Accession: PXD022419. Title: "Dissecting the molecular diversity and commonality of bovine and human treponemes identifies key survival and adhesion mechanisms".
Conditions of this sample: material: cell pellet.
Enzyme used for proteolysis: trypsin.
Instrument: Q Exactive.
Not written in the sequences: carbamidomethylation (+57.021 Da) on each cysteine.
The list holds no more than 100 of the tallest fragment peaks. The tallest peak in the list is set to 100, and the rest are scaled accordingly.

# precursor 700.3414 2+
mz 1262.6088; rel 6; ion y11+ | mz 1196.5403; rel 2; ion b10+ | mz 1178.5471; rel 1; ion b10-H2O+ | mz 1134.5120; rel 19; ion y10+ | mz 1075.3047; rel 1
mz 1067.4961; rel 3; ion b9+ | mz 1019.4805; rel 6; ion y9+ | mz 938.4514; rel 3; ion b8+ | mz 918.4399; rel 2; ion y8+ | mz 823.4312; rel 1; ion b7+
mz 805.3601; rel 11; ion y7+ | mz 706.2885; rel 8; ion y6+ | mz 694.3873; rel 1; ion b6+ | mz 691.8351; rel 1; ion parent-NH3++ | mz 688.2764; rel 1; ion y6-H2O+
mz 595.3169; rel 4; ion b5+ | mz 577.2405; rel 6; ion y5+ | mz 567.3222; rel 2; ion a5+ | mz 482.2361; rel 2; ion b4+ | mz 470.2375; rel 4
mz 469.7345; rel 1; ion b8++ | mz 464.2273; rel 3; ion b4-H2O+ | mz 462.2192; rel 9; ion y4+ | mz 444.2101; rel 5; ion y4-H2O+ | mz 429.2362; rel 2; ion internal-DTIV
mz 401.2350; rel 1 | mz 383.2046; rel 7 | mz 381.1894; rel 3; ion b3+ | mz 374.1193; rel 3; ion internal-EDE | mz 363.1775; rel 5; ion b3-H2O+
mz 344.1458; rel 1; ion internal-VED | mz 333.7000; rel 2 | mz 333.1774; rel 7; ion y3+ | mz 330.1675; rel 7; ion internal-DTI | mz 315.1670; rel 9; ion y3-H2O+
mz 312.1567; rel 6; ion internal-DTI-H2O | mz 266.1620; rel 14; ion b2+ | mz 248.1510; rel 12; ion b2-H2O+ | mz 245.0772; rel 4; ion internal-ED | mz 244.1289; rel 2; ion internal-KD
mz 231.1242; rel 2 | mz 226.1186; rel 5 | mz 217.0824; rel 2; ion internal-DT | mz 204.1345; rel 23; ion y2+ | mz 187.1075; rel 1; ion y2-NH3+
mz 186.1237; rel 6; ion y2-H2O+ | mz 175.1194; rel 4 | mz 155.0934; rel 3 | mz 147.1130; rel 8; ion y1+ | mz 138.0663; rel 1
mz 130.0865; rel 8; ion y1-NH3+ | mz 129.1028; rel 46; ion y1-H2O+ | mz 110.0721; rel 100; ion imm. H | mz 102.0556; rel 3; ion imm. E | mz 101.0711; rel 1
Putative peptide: HKDTIVEDEEGK - 99%
PTMs: none
Chemical formula: C58H94N16O24
Monoisotopic mass: 1398.6627 Da
Precursor mass error: +4.0 ppm
Matched intensity: 92%
Precursor neutral mass: 1398.668 Da
Stretches of unproven order: none